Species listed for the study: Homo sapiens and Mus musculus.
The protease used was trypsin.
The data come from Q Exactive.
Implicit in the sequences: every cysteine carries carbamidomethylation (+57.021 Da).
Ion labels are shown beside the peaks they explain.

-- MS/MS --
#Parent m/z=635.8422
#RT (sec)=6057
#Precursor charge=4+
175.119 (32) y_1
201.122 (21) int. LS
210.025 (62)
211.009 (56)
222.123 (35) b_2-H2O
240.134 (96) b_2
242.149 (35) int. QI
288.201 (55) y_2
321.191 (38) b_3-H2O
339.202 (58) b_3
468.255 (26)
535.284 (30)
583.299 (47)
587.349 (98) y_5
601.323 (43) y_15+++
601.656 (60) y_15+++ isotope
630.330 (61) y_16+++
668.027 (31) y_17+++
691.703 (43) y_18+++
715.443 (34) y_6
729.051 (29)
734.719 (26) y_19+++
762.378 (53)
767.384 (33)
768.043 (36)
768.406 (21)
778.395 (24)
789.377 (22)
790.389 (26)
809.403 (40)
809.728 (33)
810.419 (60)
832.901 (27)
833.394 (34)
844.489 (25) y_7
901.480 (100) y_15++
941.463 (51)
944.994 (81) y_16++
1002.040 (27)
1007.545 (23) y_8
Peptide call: (-17.03)-QKVEALSPGDRQQIYEKGLELR
Est. probability: 99%
Modified residues: cyclisation to pyroglutamate on the N-terminus; Formula: C111H182N32O36; Monoisotopic mass: 2539.3395 Da; Backbone bonds with an ion: 12 of 21; Protein's organism: Homo sapiens; Neutral mass: 2539.340 Da